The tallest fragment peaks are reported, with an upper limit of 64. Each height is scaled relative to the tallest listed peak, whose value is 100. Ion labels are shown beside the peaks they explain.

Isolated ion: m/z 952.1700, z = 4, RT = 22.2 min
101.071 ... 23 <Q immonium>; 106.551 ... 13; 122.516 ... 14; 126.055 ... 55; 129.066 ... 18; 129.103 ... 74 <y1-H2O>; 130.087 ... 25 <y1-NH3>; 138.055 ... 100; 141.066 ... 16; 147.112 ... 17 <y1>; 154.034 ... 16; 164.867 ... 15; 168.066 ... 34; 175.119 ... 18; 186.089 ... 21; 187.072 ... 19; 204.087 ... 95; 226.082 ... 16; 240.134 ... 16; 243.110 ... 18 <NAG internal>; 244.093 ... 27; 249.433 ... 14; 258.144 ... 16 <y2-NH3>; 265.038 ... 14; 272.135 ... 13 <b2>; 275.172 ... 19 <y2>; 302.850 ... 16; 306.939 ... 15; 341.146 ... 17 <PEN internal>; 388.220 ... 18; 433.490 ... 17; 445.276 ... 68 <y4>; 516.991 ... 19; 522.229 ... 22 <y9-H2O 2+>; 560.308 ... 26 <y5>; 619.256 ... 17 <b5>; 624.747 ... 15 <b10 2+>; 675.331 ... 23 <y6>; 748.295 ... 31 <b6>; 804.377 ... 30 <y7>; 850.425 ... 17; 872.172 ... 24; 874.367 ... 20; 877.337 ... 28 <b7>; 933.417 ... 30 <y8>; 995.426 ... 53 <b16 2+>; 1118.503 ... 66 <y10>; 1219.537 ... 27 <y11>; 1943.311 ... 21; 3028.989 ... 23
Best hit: RDM(ox)EAEEENQINEKQEPENAGETGQEEDDGLQK (fairly confident)
Elemental formula: C150H237N45O69S; Monoisotopic mass: 3804.6140 Da; Mass error: +9.7 ppm; Explained intensity: 48%; Bonds covered: 15 of 32; Protein match: Uncharacterized protein C2orf74 (C2orf74, A8MZ97); Order not fixed by the main ion series: R1-D2, M3-A5, E8-Q10, I11-E16, P17-E22, G24-Q25, G30-L31

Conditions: The sample derives from Homo sapiens. The peptides come from proteins digested with trypsin. Fragmentation was done with HCD.